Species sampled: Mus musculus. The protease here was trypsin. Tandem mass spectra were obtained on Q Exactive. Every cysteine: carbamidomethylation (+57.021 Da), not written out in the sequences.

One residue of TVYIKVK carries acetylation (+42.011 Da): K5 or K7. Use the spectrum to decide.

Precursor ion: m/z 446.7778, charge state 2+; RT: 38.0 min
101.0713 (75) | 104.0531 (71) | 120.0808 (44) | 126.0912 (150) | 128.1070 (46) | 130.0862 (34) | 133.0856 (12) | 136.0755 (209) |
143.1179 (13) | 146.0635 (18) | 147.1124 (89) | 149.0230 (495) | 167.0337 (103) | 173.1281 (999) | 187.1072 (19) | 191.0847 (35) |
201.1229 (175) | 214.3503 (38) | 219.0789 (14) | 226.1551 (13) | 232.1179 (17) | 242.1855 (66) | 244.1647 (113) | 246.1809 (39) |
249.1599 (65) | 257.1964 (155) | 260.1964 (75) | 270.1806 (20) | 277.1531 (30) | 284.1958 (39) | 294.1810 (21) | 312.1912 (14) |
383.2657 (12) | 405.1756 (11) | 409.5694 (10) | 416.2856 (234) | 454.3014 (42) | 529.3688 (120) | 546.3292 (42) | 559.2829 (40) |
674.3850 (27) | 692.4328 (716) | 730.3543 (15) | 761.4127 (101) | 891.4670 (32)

Result: site K5, TVYIK(ac)VK. Compatible with y1+ at 147.1124 and y2+ at 246.1809: K5. Not compatible: K7.

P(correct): 0.98
Peak annotations: 147.1124 [y1+]; 246.1809 [y2+]; 416.2856 [y3+]; 529.3688 [y4+]; 692.4328 [y5+]; 201.1229 [b2+]; 130.0862 [y1-NH3+]; 173.1281 [a2+]; 242.1855 [int K(ac)V-CO]; 249.1599 [int YI-CO]; 270.1806 [int K(ac)V]; 277.1531 [int YI]; 284.1958 [int IK(ac)]; 383.2657 [int IK(ac)V]; 546.3292 [int VYIK(ac)]; 126.0912 [immonium K(ac)-NH3]; 136.0755 [immonium Y]; 143.1179 [immonium K(ac)]